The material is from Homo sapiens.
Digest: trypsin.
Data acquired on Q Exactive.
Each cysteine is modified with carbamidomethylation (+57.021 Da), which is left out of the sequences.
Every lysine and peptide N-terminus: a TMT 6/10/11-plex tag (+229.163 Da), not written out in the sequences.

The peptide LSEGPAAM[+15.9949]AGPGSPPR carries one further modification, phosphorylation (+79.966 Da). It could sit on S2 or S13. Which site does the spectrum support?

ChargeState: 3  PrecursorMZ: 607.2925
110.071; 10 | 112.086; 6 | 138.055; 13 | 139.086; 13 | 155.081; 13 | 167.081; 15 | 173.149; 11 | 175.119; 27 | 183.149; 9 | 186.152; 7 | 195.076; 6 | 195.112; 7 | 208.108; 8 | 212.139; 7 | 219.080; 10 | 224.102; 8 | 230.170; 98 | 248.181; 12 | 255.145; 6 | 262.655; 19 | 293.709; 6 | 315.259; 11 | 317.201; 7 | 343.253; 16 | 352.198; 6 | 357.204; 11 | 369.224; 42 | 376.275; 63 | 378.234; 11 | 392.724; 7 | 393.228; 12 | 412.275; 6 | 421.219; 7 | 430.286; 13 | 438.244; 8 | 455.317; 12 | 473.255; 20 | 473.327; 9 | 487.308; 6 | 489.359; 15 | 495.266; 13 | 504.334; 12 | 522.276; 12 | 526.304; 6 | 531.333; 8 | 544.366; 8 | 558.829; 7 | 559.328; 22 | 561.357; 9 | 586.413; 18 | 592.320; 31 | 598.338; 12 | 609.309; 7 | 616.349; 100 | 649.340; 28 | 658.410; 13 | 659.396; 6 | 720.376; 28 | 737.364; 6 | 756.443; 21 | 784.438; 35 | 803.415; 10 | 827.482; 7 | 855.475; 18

The peptide is LSEGPAAM[+15.9949]AGPGS[+79.9663]PPR; the site is S13. Placement on S13 fits b3 at 559.328, b4 at 616.349 and b6 at 784.438; placement on S2 does not.

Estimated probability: 99%
Peak labels:
- immonium R-17, 112.086
- internal GP, 155.081
- y1, 175.119
- internal PP, 195.112
- internal AM[+15.9949], 219.080
- intact tag, 230.170
- y2-17, 255.145
- a1, 315.259
- b1, 343.253
- y3-17, 352.198
- y3, 369.224
- b2-18, 412.275
- b2, 430.286
- y4-98, 438.244
- y5-98, 495.266
- a3, 531.333
- b3, 559.328
- y6-98, 592.320
- b4-18, 598.338
- b4, 616.349
- y7-98, 649.340
- y8-98, 720.376
- a6, 756.443
- b6, 784.438
- a7, 827.482
- b7, 855.475